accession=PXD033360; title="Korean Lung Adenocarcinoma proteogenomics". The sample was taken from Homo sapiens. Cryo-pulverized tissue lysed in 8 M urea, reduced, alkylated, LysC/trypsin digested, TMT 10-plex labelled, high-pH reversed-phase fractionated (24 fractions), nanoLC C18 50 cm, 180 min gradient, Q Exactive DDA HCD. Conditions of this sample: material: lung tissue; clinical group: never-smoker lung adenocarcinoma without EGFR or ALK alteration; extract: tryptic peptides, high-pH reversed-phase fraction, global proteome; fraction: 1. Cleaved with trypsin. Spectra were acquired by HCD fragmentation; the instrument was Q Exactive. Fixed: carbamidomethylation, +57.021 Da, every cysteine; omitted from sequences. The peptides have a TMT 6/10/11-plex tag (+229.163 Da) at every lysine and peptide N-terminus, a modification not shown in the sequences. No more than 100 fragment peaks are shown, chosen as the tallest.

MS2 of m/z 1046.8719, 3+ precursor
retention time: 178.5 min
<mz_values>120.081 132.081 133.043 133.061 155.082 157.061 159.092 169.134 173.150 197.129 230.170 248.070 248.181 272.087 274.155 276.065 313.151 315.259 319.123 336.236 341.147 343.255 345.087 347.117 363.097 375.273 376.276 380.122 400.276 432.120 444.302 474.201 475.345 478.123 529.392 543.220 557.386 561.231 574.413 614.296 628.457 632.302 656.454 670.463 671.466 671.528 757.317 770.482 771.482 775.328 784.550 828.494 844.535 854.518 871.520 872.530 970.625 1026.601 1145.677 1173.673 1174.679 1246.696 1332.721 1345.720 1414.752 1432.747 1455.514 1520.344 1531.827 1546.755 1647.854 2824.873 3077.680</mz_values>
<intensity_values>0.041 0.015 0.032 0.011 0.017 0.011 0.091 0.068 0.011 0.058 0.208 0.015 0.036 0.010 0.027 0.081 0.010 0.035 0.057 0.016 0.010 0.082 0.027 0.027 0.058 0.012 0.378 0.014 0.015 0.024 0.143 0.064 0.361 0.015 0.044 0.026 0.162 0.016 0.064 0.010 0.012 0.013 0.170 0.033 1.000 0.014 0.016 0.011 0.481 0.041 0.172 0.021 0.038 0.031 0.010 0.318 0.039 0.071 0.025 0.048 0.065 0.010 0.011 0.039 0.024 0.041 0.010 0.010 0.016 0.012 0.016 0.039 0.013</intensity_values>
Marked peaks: 671.47 = y4, 771.48 = b5, 376.28 = y1, 475.35 = y2, 872.53 = b6, 230.17 = intact tag, 784.55 = y5, 656.45 = b4, 557.39 = b3, 444.30 = b2, 159.09 = immonium W, 343.26 = b1, 276.07 = int. DC, 1026.60 = b8, 169.13 = int. PV-CO, 1174.68 = b9 iso1, 474.20 = int. PGFGD, 574.41 = y3, 197.13 = int. PV, 363.10 = int. DCS, 319.12 = int. CW-CO, 1173.67 = b9, 529.39 = a3, 120.08 = immonium F, 1432.75 = b12, 1345.72 = b11, 970.63 = y6, 844.54 = a6, 315.26 = a1, 133.04 = immonium C(cam), 854.52 = b6-H2O, 345.09 = int. DCS-H2O, 347.12 = int. CW, 1145.68 = a9, 1414.75 = b12-H2O, 155.08 = int. PG, 561.23 = int. PGFGDS, 336.24 = y4²⁺, 1531.83 = b13, 248.07 = int. CS, 478.12 = int. DCSD, 628.46 = a4, 1332.72 = y9
Ranking:
1. LTLVDTPGFGDSVDCSDCWLPVVK: high, 99%
Mods: only the fixed ones; Error: +3.8 ppm; Intensity explained: 90%; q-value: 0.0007; Protein: Septin-1 (SEPTIN1, Q8WYJ6); Organism: Homo sapiens; Observed mass: 3137.594 Da